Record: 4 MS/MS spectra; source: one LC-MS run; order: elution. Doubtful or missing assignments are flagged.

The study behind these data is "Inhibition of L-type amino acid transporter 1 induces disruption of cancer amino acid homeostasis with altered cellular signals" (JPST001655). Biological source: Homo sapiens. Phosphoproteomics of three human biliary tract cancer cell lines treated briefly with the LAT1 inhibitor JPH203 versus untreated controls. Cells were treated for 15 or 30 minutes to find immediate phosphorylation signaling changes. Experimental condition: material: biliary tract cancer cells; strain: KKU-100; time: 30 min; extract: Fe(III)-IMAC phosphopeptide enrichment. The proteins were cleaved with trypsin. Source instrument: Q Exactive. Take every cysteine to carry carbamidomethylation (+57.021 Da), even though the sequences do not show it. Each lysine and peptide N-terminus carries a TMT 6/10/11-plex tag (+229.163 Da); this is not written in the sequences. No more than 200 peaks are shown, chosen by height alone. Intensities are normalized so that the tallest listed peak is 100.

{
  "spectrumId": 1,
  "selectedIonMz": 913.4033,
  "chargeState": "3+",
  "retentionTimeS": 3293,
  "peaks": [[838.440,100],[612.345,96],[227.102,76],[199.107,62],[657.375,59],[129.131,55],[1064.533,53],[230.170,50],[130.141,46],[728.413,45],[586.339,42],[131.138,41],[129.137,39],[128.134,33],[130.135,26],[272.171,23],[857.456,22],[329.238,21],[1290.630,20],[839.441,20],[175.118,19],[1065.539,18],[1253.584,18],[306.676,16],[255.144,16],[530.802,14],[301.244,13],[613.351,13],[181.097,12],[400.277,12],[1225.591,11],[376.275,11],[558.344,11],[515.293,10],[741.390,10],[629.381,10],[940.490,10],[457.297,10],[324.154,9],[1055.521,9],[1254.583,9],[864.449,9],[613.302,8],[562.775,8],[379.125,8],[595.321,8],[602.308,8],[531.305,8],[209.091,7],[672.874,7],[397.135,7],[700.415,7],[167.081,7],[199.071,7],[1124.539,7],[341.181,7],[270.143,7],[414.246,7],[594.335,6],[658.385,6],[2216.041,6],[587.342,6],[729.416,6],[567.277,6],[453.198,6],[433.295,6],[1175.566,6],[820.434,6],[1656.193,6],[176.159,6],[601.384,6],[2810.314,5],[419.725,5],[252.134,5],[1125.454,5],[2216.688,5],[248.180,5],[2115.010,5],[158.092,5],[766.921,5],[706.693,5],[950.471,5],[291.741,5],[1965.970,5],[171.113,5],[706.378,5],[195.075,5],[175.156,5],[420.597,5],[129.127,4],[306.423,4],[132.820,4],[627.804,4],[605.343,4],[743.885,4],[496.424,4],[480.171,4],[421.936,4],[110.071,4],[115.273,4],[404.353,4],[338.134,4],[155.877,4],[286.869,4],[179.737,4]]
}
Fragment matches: no assignments
Best hit: unidentified
Measured neutral mass: 2737.188 Da

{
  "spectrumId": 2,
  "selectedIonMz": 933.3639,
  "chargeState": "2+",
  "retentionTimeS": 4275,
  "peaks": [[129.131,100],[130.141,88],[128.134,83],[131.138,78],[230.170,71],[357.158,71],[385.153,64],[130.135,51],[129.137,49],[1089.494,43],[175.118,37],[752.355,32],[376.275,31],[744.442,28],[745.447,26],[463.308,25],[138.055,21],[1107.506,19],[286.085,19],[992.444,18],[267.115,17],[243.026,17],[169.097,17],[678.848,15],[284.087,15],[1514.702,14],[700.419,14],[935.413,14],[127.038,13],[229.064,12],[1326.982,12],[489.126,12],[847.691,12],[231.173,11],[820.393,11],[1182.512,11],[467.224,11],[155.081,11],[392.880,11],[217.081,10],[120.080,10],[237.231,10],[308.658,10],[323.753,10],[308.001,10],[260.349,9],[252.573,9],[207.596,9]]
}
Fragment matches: no assignments
Best hit: no confident match
Measured neutral mass: 1864.713 Da

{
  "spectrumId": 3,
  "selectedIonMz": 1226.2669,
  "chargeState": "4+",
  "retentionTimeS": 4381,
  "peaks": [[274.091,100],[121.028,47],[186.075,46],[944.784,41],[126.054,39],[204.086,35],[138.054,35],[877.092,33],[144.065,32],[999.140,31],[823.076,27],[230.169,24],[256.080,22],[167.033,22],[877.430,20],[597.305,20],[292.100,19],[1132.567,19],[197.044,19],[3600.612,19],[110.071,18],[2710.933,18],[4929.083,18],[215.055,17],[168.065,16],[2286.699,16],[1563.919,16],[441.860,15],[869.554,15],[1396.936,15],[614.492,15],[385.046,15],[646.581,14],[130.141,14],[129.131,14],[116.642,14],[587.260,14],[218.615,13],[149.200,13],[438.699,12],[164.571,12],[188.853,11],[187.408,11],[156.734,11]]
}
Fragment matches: no assignments
Best hit: none found
Measured neutral mass: 4901.038 Da

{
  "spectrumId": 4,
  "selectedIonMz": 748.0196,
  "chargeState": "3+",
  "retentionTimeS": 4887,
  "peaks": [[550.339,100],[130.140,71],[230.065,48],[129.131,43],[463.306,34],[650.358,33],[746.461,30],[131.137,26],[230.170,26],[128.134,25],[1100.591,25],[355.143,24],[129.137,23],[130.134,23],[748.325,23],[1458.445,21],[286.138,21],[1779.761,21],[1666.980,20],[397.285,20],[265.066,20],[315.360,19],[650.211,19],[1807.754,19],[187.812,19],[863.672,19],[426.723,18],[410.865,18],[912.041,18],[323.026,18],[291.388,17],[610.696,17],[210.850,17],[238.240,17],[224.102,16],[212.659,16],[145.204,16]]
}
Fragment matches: no assignments
Best hit: unidentified
Measured neutral mass: 2241.037 Da